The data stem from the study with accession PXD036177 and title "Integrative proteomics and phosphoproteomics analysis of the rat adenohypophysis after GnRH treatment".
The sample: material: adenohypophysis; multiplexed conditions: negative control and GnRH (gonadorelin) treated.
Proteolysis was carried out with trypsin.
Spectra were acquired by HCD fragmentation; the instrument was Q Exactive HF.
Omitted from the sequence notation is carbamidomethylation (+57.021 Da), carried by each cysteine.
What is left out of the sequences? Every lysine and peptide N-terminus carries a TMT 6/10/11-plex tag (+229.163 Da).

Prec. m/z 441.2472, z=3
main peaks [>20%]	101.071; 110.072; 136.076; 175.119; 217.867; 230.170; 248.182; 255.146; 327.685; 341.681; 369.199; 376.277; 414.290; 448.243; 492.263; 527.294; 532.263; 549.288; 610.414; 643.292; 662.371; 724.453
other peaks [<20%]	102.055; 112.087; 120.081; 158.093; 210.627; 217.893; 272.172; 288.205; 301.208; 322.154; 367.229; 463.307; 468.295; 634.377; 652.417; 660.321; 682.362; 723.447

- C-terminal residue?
  Arginine, i.e. R.

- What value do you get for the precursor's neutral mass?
  1320.720 Da; that is (m/z − 1.00728) times 3.

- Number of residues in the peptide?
  10 residues in total.

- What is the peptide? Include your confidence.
  SMPHLPGTPR
Confidence in the match: high, 99%
Close rivals: n/a

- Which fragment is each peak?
  110.072 [imm(H)] | 112.087 [imm(R-NH3)] | 158.093 [y_1-NH3+] | 175.119 [y_1+] | 230.170 [tag ion] | 255.146 [y_2-NH3+] | 272.172 [y_2+] | 341.681 [b_4++] | 448.243 [b_2+] | 527.294 [y_5+]

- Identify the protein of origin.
  Microtubule-associated protein 7 (Map7, A0ABK0L9L9), residues 356 to 365.